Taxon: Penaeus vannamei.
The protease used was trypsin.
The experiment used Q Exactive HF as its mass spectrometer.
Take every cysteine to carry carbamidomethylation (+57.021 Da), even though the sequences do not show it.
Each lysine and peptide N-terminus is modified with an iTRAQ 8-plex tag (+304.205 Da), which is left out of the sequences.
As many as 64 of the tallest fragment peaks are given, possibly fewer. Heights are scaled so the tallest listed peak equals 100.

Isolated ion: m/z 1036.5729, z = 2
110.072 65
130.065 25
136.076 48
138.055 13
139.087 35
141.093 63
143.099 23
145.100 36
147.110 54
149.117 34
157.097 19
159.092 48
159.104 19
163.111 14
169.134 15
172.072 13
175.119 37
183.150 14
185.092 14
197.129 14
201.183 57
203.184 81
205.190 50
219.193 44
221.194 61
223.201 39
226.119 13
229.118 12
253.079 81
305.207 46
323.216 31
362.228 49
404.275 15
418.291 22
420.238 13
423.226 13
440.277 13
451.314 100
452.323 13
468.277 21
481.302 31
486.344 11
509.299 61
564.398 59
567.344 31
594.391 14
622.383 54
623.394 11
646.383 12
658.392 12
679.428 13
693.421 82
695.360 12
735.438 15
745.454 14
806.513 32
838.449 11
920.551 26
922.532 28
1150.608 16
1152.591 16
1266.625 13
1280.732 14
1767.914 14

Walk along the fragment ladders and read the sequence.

Precursor record: m/z 1036.5729 | charge 2+ | neutral mass 2071.131 Da.

Here is the y series, read from the C-terminus and starting from water plus a proton (19.018):
y1 451.314: +432.296 = K(+304.21)
y2 564.398: +113.084 = L/I
y3 679.428: +115.030 = D
y5 922.532: +243.104 = a gap consistent with D + Q, or E + N, or G + W
y7 1152.591: +230.059 = maybe D + D
y8 1266.625: +114.034 = N
From the end of the y ladder to the whole peptide (MH+): 805.51 = residues left unassigned

Start at 1.007 (a proton) and follow the b series from the N-terminus:
b1 362.228: +361.221 = G with the terminal +304.21
b2 509.299: +147.071 = F
b3 622.383: +113.084 = L/I
b4 693.421: +71.038 = A
b5 806.513: +113.092 = L/I
b6 920.551: +114.038 = N
b8 1150.608: +230.057 = maybe D + D

Reading, N- to C-terminus: GFLALN(230.057 Da)(243.104 Da)DLK (unresolved stretches are given as masses). Mass does not tell L from I, so L stands for either.

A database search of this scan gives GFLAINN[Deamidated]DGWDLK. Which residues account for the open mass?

N[Deamidated]D weighs 230.054, for the gap of 230.057.
GW weighs 243.101, for the gap of 243.104.
Total: 2071.120 Da calculated, 2071.131 Da from the precursor.

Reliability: 0.90
Labelled peaks:
mz,ion
159.092,Imm-W
362.228,b(1)
451.314,y(1)
481.302,a(2)
509.299,b(2)
564.398,y(2)
594.391,a(3)
622.383,b(3)
679.428,y(3)
693.421,b(4)
806.513,b(5)
920.551,b(6)
922.532,y(5)
1150.608,b(8)
1152.591,y(7)
1266.625,y(8)